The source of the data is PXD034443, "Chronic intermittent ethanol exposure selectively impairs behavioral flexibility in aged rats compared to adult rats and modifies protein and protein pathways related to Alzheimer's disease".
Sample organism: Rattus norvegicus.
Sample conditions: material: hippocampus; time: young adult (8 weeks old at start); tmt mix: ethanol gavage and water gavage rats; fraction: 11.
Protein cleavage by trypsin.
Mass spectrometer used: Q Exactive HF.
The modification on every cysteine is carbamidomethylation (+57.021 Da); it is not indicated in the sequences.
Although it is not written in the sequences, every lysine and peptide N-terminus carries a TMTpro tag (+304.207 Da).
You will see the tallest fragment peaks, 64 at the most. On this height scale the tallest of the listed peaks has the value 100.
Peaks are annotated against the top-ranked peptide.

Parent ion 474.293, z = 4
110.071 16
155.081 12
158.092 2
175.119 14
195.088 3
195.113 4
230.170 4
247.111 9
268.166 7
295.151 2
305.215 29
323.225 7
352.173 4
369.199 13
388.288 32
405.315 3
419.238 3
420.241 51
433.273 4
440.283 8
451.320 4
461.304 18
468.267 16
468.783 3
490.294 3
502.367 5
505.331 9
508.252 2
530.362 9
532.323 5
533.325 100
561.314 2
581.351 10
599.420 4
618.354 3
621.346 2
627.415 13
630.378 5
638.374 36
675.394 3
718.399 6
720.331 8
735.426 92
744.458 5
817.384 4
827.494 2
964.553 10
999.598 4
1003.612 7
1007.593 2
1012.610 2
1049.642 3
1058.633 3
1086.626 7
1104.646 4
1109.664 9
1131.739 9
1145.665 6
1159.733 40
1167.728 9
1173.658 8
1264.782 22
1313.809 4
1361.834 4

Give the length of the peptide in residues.
12 residues in total.

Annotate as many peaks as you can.
m/z 110.071: immonium H
m/z 155.081: int. PG
m/z 158.092: y1-NH3
m/z 175.119: y1
m/z 195.088: int. GH
m/z 195.113: int. PP
m/z 268.166: int. PGL
m/z 295.151: y2-NH3
m/z 305.215: whole tag
m/z 352.173: y3-NH3
m/z 369.199: y3
m/z 420.241: b1
m/z 468.267: y4
m/z 502.367: int. PK-CO
m/z 505.331: a2
m/z 530.362: int. PK
m/z 533.325: b2
m/z 561.314: int. PGLVGH
m/z 581.351: y5
m/z 621.346: y6-NH3
m/z 627.415: int. PPK
m/z 630.378: b3
m/z 638.374: y6
m/z 718.399: y7-NH3
m/z 735.426: y7
m/z 1131.739: a5
m/z 1159.733: b5
m/z 1167.728: y8
m/z 1264.782: y9
m/z 1313.809: b7
m/z 1361.834: y10

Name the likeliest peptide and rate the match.
DLPPKPGLVGHR [99%]

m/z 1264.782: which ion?
Ion: y9. m/z: 1264.782. Corresponds to the last 9 residues (PKPGLVGHR), charge 1+.

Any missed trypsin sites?
Zero.